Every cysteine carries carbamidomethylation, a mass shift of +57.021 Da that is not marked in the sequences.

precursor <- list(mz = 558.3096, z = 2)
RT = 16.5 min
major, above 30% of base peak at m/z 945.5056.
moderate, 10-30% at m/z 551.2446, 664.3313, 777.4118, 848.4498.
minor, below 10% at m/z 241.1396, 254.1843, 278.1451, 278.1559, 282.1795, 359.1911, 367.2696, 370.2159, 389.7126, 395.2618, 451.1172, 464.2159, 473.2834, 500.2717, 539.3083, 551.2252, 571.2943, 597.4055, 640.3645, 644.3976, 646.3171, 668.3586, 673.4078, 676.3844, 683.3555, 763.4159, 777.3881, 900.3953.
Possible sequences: {"AVPALISGEMK": "almost certain"}
Calculated mass: 1114.6056 Da
Error: -0.9 ppm
Share of listed intensity explained: 85%
Bonds covered: 7 of 10
Species: Saccharomyces cerevisiae
Residues the ladder does not order: A1-V2, G8-E9, M10-K11
Peak identities: y9 (945.5056), y7 (777.4118), y6 (664.3313), y5 (551.2446), y8 (848.4498), int PAL (282.1795), y4 (464.2159), int PALI (395.2618), y2 (278.1559), y6-18 (646.3171)

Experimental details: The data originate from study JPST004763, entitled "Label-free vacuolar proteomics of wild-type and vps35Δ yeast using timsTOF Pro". Derived from Saccharomyces cerevisiae. Conditions of this sample: strain: BY4741; material: isolated vacuoles; genotype: vps35 deletion; time: stationary phase. Protein cleavage by trypsin. Recorded on timsTOF Pro.